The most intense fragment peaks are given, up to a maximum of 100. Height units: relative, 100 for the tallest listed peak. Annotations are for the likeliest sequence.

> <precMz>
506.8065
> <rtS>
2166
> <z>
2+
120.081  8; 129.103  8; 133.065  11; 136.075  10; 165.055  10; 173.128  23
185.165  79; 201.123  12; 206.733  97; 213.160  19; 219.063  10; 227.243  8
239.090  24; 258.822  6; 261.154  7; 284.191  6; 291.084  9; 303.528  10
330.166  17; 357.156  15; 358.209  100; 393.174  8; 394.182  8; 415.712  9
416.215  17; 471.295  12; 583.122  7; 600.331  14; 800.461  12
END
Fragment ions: y3 +GGK (261.154) | y4 +P (358.209) | y5 +L (471.295) | y6 +E (600.331) | y8 +SI (800.461) | b2 +VL (213.160) | y1-H2O (129.103) | a2 (185.165) | int LS-CO (173.128) | int LS (201.123) | int SIE (330.166)
Sequence: VLSIELPGGK
Conf.: confident
Could also be: none close
Error: +2.0 ppm | Explained intensity: 53% | Bonds covered: 5 of 9 | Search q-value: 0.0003 | Protein: Translation initiation factor 2 (PF1927, Q8TZQ9) | Taxon: Pyrococcus furiosus | Order not shown by the fragments: V1-L2, S3-I4, G8-K10

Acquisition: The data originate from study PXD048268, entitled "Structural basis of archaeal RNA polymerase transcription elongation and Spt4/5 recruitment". The sample originates from Pyrococcus furiosus. His-tag pulldown on MagneHis beads from lysed cells, acetone precipitation, SDS-PAGE with 23 gel slices, in-gel trypsin digestion, C18 nanoLC, Q Exactive HF DDA Top30; Mascot-merged results per lane. Experimental condition: strain: HisOnly; material: His-tag affinity eluate from cell lysate; genotype: plasmid expressing 6xHis-tag only; treatment: pulldown bait: His-tag only (control); time: 12 hours growth; medium: half-strength SME with yeast extract, peptone, pyruvate; setting: 95 °C, anaerobic. Protease for the digest: trypsin. MS instrument: Q Exactive HF.